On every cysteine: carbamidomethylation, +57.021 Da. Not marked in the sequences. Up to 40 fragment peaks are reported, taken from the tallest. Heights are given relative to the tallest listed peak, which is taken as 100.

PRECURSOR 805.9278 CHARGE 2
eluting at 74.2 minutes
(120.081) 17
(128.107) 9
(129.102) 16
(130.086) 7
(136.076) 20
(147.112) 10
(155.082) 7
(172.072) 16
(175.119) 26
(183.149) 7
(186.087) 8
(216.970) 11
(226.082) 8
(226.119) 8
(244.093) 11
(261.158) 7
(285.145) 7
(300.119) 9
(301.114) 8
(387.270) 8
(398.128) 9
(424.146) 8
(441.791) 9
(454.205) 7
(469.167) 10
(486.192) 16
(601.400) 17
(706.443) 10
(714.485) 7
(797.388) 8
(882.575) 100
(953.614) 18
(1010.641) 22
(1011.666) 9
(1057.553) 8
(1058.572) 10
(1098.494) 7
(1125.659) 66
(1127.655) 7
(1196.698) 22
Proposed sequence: GNENAN[Deamidated]GAPAITLLVR
Reliability: almost certain, 99%
Alternative assignments: none close
Chemical formula: C68H115N21O24; Calculated monoisotopic mass: 1609.8424 Da; Neutral mass: 1609.841 Da
What each peak is: 882.58: y8, 1125.66: y11, 175.12: y1, 1196.70: y12, 1010.64: y10, 953.61: y9, 601.40: y5, 172.07: b2, 486.19: b5, 244.09: int. NE, 469.17: b5-NH3, 398.13: b4-NH3, 441.79: y8++, 387.27: y3, 301.11: b3, 186.09: int. NA, 226.08: int. NE-H2O, 226.12: int. GAP, 714.49: y6

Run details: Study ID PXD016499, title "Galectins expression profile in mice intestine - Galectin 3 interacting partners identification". In terms of species, the sample is from Mus musculus. Sample conditions: strain: C57BL/6; material: jejunum enterocytes. Digestion: trypsin. Tandem mass spectra were obtained by HCD.